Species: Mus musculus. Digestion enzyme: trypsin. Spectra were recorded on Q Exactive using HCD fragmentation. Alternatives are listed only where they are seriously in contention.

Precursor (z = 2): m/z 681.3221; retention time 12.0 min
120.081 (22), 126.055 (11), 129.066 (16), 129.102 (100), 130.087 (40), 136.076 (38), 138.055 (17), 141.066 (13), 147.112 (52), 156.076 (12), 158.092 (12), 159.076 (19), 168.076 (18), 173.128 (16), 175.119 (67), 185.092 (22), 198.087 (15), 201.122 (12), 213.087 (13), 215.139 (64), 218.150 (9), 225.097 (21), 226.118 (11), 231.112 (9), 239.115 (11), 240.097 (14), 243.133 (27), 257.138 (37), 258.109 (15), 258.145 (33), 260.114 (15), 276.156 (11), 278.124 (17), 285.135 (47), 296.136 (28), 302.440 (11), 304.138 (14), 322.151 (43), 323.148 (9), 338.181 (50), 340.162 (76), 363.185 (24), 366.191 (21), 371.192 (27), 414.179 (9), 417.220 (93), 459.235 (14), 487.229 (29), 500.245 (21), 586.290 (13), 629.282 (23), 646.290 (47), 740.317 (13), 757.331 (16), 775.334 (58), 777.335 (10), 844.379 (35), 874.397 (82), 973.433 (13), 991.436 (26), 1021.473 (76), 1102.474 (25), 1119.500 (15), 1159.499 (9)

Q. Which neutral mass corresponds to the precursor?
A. Applying (m/z − 1.00728) × 2 yields 1360.630 Da.

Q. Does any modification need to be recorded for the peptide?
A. Negative.

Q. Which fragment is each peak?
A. 147.112: y1 +K, 276.156: y2 +E, 363.185: y3 +S, 500.245: y4 +H, 629.282: y5 +E, 844.379: y7 +SQ, 991.436: y8 +F, 1119.500: y9 +Q, 243.133: b2 +IE, 371.192: b3 +Q, 129.102: y1-H2O, 130.087: y1-NH3, 258.145: y2-H2O, 740.317: y6-NH3, 414.179: y7-NH3 2+, 973.433: y8-H2O, 487.229: y8-H2O 2+, 1102.474: y9-NH3, 215.139: a2, 120.081: Imm-F

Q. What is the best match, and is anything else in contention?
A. IEQFSQEHSEK
Match confidence: secure, 99%
Other candidates: none found

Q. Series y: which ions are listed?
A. y1, y2, y3, y4, y5, y7, y8 and y9.

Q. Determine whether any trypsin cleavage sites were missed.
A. No.

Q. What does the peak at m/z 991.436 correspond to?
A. For m/z 991.436, the assignment is y8: the last 8 residues (FSQEHSEK), charge 1+.